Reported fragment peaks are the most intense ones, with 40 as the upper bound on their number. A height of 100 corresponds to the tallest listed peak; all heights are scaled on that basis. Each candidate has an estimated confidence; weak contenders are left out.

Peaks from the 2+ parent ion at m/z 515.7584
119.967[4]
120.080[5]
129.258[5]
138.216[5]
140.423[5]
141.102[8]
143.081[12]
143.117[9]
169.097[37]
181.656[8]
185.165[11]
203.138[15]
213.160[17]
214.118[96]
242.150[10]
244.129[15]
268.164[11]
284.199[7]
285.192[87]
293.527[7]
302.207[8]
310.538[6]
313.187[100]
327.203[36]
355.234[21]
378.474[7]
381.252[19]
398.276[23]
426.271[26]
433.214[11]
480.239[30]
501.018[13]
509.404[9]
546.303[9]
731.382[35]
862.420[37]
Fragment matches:
- 433.214: y4
- 546.303: y5 +L
- 731.382: y8 +GGA
- 862.420: y9 +M
- 480.239: y10(2+) +P
- 169.097: b2 +AP
- 141.102: a2
- 242.150: internal GAL
Candidate sequences:
1. APMGGALGNSR | firm
Mods: none | Elemental formula: C41H71N15O14S | Precursor mass error: -0.3 ppm | Backbone bonds with an ion: 5 of 10 | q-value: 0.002 | Neutral mass: 1029.502 Da | Order taken from the database: G4-A6, G8-R11

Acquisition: Biological source: Arabidopsis thaliana. Conditions of this sample: material: leaf; extract: anti-GFP immunoprecipitate, on-bead tryptic digest. The proteins had been digested by trypsin. Acquired on LTQ Orbitrap.